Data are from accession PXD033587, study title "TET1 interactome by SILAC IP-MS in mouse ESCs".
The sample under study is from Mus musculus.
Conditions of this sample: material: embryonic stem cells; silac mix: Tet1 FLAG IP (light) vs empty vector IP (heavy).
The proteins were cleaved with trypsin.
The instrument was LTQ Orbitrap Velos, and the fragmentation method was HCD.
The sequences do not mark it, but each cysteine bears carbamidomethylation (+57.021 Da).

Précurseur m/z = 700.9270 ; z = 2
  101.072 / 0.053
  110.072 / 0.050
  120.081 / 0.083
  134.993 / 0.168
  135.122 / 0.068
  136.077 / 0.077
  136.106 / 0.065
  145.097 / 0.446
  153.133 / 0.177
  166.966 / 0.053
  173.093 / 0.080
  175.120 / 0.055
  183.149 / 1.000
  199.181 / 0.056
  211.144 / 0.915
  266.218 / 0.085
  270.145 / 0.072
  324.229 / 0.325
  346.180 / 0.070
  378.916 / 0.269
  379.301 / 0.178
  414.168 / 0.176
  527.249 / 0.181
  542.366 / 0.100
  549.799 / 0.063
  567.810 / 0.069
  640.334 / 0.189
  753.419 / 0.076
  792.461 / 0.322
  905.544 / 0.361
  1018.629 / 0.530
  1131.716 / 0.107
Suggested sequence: TAPLLLSYYLIK(+6)
Match probability: 0.99
Modified residues: a heavy SILAC label on K12 | Chemical formula: C63[13C]6H111N13O17 | Theoretical neutral mass: 1399.8422 Da | Share of listed intensity explained: 51% | Bonds covered: 9 of 11 | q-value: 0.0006 | Protein: Nuclear pore complex protein Nup160 (Nup160, Q9Z0W3) | Residues: 732-743
Ions assigned: y1-H2O = 135.122, imm(Y) = 136.077, y1-NH3 = 136.106, a2 = 145.097, y1 = 153.133, b2 = 173.093, y2 = 266.218, b3 = 270.145, internal PLL = 324.229, y3 = 379.301, internal SYY = 414.168, internal LSYY = 527.249, y4 = 542.366, y6 = 792.461, y7 = 905.544, y8 = 1018.629, y9 = 1131.716